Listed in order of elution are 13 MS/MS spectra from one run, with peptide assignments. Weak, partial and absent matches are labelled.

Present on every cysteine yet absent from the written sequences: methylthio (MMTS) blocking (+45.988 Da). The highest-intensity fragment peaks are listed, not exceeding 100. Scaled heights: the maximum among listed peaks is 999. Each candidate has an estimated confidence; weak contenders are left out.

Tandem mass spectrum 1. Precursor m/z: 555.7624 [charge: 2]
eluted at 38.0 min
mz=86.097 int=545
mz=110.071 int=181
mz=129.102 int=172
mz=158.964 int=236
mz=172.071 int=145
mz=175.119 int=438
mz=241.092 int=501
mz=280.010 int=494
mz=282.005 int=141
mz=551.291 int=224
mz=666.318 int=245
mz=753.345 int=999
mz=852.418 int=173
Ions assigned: 175.119 [y1 +R]; 551.291 [y4 +NYV]; 666.318 [y5 +N[Deamidated]]; 753.345 [y6 +S]; 852.418 [y7 +V]; 172.071 [b2 +NG]; 241.092 [b3-H2O]
Potential peptides:
  NGSVSN[Deamidated]NYVR [high, 95%]

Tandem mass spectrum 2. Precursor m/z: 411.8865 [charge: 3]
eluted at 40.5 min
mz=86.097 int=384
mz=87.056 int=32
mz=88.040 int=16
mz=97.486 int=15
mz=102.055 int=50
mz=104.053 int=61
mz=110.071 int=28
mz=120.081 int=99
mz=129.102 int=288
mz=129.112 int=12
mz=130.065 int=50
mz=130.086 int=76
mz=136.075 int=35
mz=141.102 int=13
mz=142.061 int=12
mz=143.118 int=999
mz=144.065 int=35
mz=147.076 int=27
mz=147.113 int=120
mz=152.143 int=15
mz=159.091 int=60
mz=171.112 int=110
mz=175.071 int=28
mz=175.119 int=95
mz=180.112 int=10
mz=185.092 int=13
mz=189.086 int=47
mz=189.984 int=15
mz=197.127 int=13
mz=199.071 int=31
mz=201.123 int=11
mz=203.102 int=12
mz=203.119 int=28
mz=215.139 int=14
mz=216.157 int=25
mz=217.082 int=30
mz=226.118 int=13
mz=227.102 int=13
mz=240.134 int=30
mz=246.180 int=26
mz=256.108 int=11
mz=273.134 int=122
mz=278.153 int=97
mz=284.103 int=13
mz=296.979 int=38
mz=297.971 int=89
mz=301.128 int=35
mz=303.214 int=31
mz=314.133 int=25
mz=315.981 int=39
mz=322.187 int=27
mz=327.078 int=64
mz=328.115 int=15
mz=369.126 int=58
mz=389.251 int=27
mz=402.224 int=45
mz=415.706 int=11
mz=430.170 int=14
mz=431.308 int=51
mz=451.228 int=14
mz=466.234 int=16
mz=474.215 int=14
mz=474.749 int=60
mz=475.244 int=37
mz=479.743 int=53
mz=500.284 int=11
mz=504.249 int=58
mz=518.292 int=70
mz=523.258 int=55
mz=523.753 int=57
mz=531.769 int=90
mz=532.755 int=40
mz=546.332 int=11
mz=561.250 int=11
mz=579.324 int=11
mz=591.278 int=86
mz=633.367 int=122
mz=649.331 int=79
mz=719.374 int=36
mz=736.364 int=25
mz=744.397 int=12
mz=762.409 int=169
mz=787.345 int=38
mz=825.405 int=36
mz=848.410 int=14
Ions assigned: 175.119 [y1 +R]; 303.214 [y2 +K]; 431.308 [y3 +K]; 216.157 [y3++]; 546.332 [y4 +D]; 633.367 [y5 +S]; 762.409 [y6 +E]; 474.749 [y7++ +W]; 531.769 [y8++ +N]; 171.112 [b2 +GI]; 744.397 [y6-H2O]; 466.234 [y7-NH3++]; 523.258 [y8-NH3++]; 143.118 [a2]; 189.086 [int(ES-CO)]; 199.071 [int(ES-H2O)]; 217.082 [int(ES)]; 273.134 [int(NW-CO)]; 301.128 [int(NW)]; 430.170 [int(NWE)]; 86.097 [imm L/I]; 87.056 [imm N]; 88.040 [imm D]; 102.055 [imm E]; 129.112 [imm R]; 159.091 [imm W]
Potential peptides:
  GINWESDKKR picked at isotope +1 [very high, 99%]

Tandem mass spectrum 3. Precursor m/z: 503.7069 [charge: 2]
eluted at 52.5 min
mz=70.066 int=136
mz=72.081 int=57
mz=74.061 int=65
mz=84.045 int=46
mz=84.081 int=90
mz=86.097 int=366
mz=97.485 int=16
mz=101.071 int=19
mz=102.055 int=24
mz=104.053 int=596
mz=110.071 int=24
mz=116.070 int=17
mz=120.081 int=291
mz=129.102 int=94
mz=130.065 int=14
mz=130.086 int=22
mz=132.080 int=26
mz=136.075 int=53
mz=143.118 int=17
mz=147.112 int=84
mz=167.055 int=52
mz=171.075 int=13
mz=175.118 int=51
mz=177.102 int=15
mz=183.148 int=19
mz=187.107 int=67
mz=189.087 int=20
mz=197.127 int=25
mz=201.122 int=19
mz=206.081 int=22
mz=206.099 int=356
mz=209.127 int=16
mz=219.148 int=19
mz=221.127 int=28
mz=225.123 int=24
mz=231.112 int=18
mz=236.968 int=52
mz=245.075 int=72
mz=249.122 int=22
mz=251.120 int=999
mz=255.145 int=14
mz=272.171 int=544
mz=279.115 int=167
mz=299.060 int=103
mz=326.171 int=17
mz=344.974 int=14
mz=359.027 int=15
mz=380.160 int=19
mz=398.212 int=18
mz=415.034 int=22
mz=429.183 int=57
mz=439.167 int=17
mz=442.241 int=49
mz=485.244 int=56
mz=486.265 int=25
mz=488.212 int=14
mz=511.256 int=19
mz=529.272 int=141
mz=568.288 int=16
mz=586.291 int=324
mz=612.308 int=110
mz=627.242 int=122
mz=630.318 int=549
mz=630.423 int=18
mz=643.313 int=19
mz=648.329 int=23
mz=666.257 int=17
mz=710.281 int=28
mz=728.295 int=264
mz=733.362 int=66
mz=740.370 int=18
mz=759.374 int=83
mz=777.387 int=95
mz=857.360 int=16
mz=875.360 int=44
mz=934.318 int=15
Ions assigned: 175.118 [y1 +R]; 272.171 [y2 +P]; 439.167 [y3 +S[Phospho]]; 627.242 [y5 +ST]; 728.295 [y6 +T]; 875.360 [y7 +F]; 279.115 [b2 +MF]; 380.160 [b3 +T]; 255.145 [y2-NH3]; 442.241 [y4-H3PO4]; 529.272 [y5-H3PO4]; 630.318 [y6-H3PO4]; 710.281 [y6-H2O]; 777.387 [y7-H3PO4]; 429.183 [y7-H2O++]; 251.120 [a2]; 171.075 [int(TS-H2O)]; 189.087 [int(TS)]; 221.127 [int(FT-CO)]; 231.112 [int(FT-H2O)]; 249.122 [int(FT)]; 70.066 [imm P]; 74.061 [imm T]; 104.053 [imm M]; 120.081 [imm F]
Potential peptides:
  MFTSTS[Phospho]PR [very high, 98%]

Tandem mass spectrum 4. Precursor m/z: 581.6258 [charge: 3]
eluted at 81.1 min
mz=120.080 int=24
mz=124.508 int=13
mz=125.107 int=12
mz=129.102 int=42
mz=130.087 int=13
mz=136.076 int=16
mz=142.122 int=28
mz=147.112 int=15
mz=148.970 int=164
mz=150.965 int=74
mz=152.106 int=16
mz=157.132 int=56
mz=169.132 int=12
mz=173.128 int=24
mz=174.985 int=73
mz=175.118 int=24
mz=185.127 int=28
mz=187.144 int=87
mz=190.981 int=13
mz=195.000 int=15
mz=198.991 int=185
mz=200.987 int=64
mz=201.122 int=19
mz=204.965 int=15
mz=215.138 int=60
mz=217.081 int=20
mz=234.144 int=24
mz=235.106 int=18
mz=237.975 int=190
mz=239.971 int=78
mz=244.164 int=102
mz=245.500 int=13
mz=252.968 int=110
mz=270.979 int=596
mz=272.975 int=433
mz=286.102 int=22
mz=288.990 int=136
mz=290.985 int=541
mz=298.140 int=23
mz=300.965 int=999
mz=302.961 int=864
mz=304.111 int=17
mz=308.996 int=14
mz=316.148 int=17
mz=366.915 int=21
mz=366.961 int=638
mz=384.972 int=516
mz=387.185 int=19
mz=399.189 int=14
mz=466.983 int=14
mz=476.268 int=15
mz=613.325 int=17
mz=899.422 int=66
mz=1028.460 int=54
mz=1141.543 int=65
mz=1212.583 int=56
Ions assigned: 147.112 [y1 +K]; 234.144 [y2 +S]; 476.268 [y4 +LE]; 613.325 [y5 +H]; 899.422 [y8 +GND]; 1028.460 [y9 +E]; 1141.543 [y10 +L]; 1212.583 [y11 +A]; 215.138 [b2 +LT]; 129.102 [y1-H2O]; 130.087 [y1-NH3]; 399.189 [b4-H2O]; 187.144 [a2]
Potential peptides:
  LTDSIALEGNDHLESK picked at isotope +1 [high, 90%]

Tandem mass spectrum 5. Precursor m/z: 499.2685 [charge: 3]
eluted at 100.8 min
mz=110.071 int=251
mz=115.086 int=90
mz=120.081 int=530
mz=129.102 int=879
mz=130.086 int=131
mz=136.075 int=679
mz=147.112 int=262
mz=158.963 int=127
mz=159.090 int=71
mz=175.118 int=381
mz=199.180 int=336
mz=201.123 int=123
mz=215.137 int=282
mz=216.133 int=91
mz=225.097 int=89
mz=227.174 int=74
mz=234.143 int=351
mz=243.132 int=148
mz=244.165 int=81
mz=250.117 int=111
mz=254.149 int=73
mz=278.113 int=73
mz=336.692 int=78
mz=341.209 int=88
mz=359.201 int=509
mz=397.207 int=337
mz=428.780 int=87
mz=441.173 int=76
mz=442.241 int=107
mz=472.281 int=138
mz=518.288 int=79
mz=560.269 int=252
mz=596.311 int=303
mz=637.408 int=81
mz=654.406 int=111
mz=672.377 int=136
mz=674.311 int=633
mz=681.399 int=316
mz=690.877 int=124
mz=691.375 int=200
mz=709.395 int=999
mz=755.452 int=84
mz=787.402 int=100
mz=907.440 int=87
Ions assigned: 147.112 [y1 +K]; 234.143 [y2 +S]; 397.207 [y3 +Y]; 560.269 [y4 +Y]; 674.311 [y5 +N]; 787.402 [y6 +I]; 690.877 [y12++]; 442.241 [b4]; 596.311 [b6 +PG]; 709.395 [b7 +L]; 129.102 [y1-H2O]; 130.086 [y1-NH3]; 216.133 [y2-H2O]; 681.399 [a7]; 199.180 [int(LI-CO)]; 227.174 [int(LI)]; 250.117 [int(NY-CO)]; 278.113 [int(NY)]; 441.173 [int(NYY)]; 136.075 [imm Y]; 691.375 [y12++ iso1]
Potential peptides:
  N[Deamidated]GLRPGLINYYSK [high, 90%]

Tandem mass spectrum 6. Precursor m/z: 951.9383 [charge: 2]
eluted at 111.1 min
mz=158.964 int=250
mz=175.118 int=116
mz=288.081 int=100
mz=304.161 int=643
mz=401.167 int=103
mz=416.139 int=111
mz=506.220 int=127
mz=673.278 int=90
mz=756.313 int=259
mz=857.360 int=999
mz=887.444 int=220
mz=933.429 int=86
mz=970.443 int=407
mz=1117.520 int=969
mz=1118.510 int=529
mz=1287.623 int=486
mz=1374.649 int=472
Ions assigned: 175.118 [y1 +R]; 304.161 [y2 +E]; 506.220 [y4 +SD]; 756.313 [y6 +SY]; 857.360 [y7 +T]; 970.443 [y8 +I]; 1117.520 [y9 +F]; 1287.623 [y11 +GI]; 1374.649 [y12 +S]; 401.167 [b4]; 673.278 [b7 +QSG]; 933.429 [b9 +IF]; 288.081 [int(N[Deamidated]GD)]; 416.139 [int(N[Deamidated]GDQ)]
Potential peptides:
  IN[Deamidated]GDQSGIFITSYSDER [high, 95%]

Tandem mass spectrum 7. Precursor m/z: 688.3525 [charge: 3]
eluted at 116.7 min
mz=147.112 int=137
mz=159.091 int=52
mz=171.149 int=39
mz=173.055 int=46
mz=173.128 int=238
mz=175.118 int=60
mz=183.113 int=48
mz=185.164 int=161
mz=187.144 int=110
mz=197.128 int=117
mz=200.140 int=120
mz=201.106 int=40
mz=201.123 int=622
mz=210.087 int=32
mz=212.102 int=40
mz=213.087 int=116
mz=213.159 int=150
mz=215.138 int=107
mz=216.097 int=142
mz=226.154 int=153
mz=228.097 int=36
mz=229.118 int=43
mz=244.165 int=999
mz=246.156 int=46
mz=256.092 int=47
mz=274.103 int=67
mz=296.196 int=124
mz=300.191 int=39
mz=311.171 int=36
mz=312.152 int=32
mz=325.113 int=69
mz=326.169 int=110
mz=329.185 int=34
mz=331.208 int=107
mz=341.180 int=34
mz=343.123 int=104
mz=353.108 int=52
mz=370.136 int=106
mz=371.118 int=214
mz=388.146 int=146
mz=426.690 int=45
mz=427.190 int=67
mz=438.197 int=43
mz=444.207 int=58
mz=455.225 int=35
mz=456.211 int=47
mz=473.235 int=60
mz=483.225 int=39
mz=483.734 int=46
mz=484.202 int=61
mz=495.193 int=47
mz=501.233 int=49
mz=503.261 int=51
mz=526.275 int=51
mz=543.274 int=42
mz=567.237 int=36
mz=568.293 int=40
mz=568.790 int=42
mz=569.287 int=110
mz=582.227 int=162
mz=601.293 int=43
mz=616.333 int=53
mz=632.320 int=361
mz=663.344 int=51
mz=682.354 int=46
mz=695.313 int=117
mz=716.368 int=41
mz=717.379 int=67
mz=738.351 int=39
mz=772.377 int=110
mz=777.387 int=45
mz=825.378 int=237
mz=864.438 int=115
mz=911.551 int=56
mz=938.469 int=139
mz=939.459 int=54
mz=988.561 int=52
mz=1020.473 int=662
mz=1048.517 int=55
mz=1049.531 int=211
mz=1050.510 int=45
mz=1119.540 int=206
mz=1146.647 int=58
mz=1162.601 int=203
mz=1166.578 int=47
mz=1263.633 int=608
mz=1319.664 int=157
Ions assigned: 147.112 [y1 +K]; 244.165 [y2 +P]; 601.293 [y5 +NQD]; 738.351 [y6 +H]; 825.378 [y7 +S]; 938.469 [y8 +I]; 526.275 [y9++ +I]; 1166.578 [y10 +D]; 1263.633 [y11 +P]; 632.320 [y11++]; 173.055 [b2 +N[Deamidated]G]; 274.103 [b3 +T]; 388.146 [b4 +N]; 501.233 [b5 +I]; 226.154 [y2-H2O]; 341.180 [y3-H2O]; 256.092 [b3-H2O]; 370.136 [b4-H2O]; 371.118 [b4-NH3]; 483.225 [b5-H2O]; 484.202 [b5-NH3]; 473.235 [a5]; 682.354 [p-H2O+++]; 296.196 [int(VVP)]; 300.191 [int(TVV)]; 312.152 [int(VPD)]; 326.169 [int(PDI)]; 495.193 [int(HNQD)]; 663.344 [int(PDIISH)]
Potential peptides:
  N[Deamidated]GTNITVVPDIISHNQDPK [high, 95%]

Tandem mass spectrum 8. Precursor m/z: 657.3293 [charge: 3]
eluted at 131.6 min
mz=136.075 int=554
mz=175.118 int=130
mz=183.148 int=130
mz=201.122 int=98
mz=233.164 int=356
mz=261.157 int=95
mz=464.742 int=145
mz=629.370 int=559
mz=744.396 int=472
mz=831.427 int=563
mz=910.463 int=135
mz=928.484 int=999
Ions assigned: 175.118 [y1 +R]; 629.370 [y6]; 744.396 [y7 +N[Deamidated]]; 831.427 [y8 +S]; 928.484 [y9 +P]; 464.742 [y9++]; 261.157 [b2 +FL]; 910.463 [y9-H2O]; 233.164 [a2]; 136.075 [imm Y]
Potential peptides:
  FLMDGTTYLPSN[Deamidated]GGIVQR [high, 90%]

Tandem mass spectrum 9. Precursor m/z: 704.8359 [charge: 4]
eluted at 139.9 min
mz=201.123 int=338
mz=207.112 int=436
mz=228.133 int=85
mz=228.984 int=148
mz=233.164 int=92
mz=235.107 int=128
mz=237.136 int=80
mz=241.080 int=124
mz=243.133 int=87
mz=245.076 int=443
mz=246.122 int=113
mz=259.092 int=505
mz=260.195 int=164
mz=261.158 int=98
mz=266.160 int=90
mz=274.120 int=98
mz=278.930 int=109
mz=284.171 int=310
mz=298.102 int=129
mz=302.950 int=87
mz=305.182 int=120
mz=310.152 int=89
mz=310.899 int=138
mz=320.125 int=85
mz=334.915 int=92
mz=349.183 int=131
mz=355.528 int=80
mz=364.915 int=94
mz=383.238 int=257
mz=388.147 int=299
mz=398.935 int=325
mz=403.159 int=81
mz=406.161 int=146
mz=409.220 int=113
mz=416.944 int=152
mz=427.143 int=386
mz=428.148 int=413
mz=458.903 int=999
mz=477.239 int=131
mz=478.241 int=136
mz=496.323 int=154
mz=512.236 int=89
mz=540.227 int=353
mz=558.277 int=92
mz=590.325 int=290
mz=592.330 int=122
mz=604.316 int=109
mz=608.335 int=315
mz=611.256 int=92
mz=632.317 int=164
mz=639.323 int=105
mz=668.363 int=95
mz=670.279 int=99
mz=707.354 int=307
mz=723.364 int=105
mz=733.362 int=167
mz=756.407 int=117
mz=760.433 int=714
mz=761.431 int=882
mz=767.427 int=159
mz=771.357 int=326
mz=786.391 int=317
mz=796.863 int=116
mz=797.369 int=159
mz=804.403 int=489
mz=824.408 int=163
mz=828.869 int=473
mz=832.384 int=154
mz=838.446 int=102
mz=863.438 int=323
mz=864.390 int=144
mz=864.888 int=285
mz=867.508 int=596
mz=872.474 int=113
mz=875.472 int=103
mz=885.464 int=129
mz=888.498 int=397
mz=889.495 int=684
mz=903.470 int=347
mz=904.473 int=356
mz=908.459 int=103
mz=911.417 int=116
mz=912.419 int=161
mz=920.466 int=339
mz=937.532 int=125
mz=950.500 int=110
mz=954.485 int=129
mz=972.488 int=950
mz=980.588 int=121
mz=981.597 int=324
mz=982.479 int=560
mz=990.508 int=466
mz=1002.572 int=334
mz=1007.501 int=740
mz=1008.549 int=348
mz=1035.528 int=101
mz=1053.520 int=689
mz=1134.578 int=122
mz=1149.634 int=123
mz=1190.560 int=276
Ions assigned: 260.195 [y2 +IK]; 608.335 [y5 +NSF]; 723.364 [y6 +D]; 824.408 [y7 +T]; 982.479 [y9 +GT]; 1053.520 [y10 +A]; 1190.560 [y11 +H]; 771.357 [y14++ +GFM[Oxidation]]; 828.869 [y15++ +N[Deamidated]]; 864.390 [y16++ +A]; 235.107 [b2 +FS]; 632.317 [b5 +LFH]; 733.362 [b6 +T]; 804.403 [b7 +A]; 903.470 [b8 +V]; 990.508 [b9 +S]; 590.325 [y5-H2O]; 1035.528 [y10-H2O]; 832.384 [y16-CH4SO++]; 786.391 [b7-H2O]; 885.464 [b8-H2O]; 972.488 [b9-H2O]; 207.112 [a2]; 875.472 [a8]; 310.152 [int(HTA)]; 320.125 [int(N[Deamidated]GF)]; 409.220 [int(HTAV)]; 864.888 [y16++ iso1]; 904.473 [b8 iso1]
Potential peptides:
  FSLFHTAVSVAN[Deamidated]GFM[Oxidation]HAGTTDNSFIK [high, 90%]

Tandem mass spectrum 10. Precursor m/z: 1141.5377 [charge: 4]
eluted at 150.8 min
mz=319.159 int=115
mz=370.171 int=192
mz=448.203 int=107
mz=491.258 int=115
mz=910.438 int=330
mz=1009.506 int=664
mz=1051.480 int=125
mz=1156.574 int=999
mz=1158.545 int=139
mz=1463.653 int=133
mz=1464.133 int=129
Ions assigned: 319.159 [y3 +N[Deamidated]GK]; 448.203 [y4 +E]; 910.438 [b8]; 1009.506 [b9 +V]; 1156.574 [b10 +F]; 370.171 [int(PGSQ)]
Potential peptides:
  DNVPFHTVVFPGSQLGTEENWTM[Oxidation]LHHLNTTEYLQYEN[Deamidated]GK [low, 45%]

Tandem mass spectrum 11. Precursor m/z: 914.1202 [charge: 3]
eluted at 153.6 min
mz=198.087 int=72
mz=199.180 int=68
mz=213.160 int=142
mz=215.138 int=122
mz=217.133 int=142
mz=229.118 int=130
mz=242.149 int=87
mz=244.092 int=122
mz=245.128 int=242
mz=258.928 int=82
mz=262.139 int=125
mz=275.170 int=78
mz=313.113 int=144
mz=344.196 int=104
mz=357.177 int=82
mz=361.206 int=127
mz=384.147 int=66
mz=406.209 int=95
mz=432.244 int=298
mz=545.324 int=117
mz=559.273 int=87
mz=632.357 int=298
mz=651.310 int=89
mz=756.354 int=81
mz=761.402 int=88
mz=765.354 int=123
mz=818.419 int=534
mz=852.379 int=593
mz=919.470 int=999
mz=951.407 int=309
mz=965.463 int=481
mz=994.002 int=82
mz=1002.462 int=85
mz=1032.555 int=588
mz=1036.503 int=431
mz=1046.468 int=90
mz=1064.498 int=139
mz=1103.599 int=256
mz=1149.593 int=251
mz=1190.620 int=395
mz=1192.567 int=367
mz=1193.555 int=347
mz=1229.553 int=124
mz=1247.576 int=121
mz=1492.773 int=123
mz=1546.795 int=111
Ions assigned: 275.170 [y3 +GAK]; 406.209 [y4 +M]; 651.310 [y7 +TGS]; 765.354 [y8 +N]; 852.379 [y9 +S]; 965.463 [y10 +L]; 1036.503 [y11 +A]; 1149.593 [y12 +I]; 1492.773 [y15 +PFV]; 1002.462 [b10]; 1247.576 [b13 +SAS]; 1229.553 [b13-H2O]; 199.180 [a2]; 344.196 [int(PFV)]
Potential peptides:
  LLSGSNSEDVSASPFVIALSNTGSMGAK picked at isotope +1 [high, 90%]

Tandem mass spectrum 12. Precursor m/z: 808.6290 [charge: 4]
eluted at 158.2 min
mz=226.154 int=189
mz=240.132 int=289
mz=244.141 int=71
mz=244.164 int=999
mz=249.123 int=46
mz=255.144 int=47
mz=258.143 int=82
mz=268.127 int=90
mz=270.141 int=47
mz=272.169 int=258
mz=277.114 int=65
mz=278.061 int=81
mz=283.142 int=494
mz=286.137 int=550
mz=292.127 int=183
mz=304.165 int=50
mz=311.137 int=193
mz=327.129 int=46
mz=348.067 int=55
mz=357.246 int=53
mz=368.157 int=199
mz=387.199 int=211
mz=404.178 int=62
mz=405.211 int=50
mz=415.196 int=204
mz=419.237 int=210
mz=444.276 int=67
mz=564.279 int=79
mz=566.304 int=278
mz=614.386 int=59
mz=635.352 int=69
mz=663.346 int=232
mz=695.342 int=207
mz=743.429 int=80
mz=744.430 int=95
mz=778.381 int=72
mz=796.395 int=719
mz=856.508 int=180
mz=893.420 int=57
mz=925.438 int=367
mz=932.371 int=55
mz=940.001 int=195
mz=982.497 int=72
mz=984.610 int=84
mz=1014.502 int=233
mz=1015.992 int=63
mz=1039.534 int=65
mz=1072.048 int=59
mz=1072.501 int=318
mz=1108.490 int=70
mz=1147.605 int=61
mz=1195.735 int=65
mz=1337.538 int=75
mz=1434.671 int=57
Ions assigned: 244.164 [y2 +PK]; 357.246 [y3 +L]; 444.276 [y4 +S]; 614.386 [y6 +AV]; 743.429 [y7 +E]; 856.508 [y8 +I]; 984.610 [y9 +K]; 940.001 [y18++]; 1014.502 [y19++ +C]; 286.137 [b3 +EGV]; 226.154 [y2-H2O]; 982.497 [y19-CH4SO++]; 268.127 [b3-H2O]; 415.196 [b4-H2O]; 258.143 [a3]; 278.061 [int(GAC)]; 292.127 [int(YGA)]; 304.165 [int(GVF)]; 368.157 [int(FYG)]; 744.430 [y7 iso1]
Potential peptides:
  EGVFYGACSELCGTGHANM[Oxidation]PIKIEAVSLPK picked at isotope +2 [high, 85%]

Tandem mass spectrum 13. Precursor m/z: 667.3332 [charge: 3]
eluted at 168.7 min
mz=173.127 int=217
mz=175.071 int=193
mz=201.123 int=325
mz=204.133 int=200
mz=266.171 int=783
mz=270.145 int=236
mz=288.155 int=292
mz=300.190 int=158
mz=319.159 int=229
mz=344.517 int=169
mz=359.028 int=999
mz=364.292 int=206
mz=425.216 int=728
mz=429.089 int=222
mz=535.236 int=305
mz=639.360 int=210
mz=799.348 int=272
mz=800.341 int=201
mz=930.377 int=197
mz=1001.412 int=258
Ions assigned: 204.133 [y2 +GK]; 319.159 [y3 +N[Deamidated]]; 535.236 [y5 +SE]; 799.348 [y7 +TY]; 930.377 [y8 +M]; 1001.412 [y9 +A]; 175.071 [b2 +SS]; 288.155 [b3 +L]; 270.145 [b3-H2O]; 300.190 [int(VLS)]
Potential peptides:
  SSLADVLSILAMTYSEN[Deamidated]GK [high, 90%]

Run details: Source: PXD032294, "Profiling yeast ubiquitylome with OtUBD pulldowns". Biological source: Saccharomyces cerevisiae. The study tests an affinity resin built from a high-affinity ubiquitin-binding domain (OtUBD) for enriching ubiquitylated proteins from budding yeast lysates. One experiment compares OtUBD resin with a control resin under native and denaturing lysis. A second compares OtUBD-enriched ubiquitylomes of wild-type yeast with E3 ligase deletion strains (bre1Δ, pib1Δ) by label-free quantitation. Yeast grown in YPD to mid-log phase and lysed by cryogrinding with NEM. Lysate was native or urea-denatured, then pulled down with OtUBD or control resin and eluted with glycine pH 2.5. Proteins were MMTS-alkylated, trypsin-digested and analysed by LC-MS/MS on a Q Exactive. Conditions of this sample: material: whole cell lysate, affinity pulldown eluate; medium: YPD; time: mid-exponential phase. Digest: trypsin. Spectra were acquired on Q Exactive.